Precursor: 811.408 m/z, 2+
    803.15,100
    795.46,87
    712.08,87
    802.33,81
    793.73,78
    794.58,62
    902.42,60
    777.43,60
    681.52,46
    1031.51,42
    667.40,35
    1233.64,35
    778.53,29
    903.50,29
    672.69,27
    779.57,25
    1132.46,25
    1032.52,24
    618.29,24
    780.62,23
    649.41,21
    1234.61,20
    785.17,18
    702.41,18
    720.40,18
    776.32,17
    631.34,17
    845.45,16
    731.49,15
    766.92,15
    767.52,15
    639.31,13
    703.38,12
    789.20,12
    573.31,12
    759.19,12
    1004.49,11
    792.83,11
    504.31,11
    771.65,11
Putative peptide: FIQTTEGNLNEVEK [99%]
Modified residues: none
Elemental formula: C70H112N18O26
Matched intensity: 45%
Bond coverage: 9 of 13
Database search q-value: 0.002
From protein: Flagellar filament 41 kDa core protein (fla, P11089)
Protein's organism: Borreliella burgdorferi
Observed mass: 1620.801 Da
Order taken from the database: F1-I2, E11-K14
Interpreted peaks: 504.31 [y4], 573.31 [b5-H2O], 618.29 [y5], 681.52 [y12++], 702.41 [b6-H2O], 720.40 [b6], 731.49 [y6], 777.43 [b7], 778.53 [b7 M+1], 802.33 [precursor-H2O++], 845.45 [y7], 902.42 [y8], 903.50 [y8 M+1], 1004.49 [b9], 1031.51 [y9], 1032.52 [y9 M+1], 1132.46 [y10], 1233.64 [y11], 1234.61 [y11 M+1]

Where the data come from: The specimen is from Borreliella burgdorferi. Experimental condition: run type: fraction series; strain: B31-5A4; material: cell lysate; medium: BSK-II medium; extract: glycerol gradient 10-40% fraction; fraction: fraction 1. Proteolysis was carried out with trypsin. Instrument: LTQ Orbitrap Velos, CID. Fragment masses are of low resolution, good to about 0.5 m/z.